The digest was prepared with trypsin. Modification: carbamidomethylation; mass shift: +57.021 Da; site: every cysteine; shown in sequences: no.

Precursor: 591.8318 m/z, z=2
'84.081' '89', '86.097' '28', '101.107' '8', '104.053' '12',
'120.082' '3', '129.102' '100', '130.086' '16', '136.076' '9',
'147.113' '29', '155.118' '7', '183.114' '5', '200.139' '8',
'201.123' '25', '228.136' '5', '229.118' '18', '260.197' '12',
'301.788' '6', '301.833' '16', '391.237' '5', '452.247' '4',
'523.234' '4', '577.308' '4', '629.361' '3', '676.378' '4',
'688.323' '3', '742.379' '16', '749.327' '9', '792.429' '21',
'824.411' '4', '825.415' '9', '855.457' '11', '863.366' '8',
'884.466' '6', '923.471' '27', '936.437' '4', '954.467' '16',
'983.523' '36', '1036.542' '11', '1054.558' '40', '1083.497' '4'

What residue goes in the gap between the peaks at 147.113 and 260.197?
Spacing 113.084 -> leucine or isoleucine (L/I), residue mass 113.084.

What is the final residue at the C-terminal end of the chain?
Lysine (K).

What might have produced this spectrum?
KAGAITSYMIK (confidence 99%)

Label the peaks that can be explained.
147.113 y1, 260.197 y2, 391.237 y3, 742.379 y6, 855.457 y7, 983.523 y9, 1054.558 y10, 200.139 b2, 629.361 b7, 792.429 b8, 923.471 b9, 1036.542 b10, 129.102 y1-H2O, 130.086 y1-NH3, 183.114 b2-NH3, 101.107 a1, 84.081 imm K-NH3, 86.097 imm L/I, 104.053 imm M, 136.076 imm Y